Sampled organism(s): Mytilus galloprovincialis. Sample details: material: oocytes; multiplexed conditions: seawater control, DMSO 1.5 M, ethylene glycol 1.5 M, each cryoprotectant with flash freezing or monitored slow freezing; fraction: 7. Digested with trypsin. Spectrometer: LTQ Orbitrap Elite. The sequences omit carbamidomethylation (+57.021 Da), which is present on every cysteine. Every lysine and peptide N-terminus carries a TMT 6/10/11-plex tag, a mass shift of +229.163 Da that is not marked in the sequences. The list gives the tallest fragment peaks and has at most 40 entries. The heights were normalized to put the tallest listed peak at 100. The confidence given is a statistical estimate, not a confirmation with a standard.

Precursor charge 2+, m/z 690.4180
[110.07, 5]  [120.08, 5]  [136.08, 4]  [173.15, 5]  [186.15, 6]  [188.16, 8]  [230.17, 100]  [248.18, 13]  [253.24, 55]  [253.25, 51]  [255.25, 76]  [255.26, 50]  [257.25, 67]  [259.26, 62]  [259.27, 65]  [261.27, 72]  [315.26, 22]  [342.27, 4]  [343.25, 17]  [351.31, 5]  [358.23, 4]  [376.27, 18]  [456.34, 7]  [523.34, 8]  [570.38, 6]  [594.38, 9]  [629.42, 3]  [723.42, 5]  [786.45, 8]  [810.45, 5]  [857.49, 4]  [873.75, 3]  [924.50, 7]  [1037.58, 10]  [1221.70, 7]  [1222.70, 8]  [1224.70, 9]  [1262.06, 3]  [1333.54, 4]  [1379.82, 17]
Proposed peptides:
- ILNSEAFK	almost certain, 99%
Modified residues: only the fixed ones; Precursor mass error: -0.8 ppm
Assignments: Imm-F = 120.08, intact tag = 230.17, a1 = 315.26, b1 = 343.25, y1 = 376.27, b2 = 456.34, y2 = 523.34, b3 = 570.38, y3 = 594.38, y4 = 723.42, b5 = 786.45, y5 = 810.45, b6 = 857.49, y6 = 924.50, y7 = 1037.58, p = 1379.82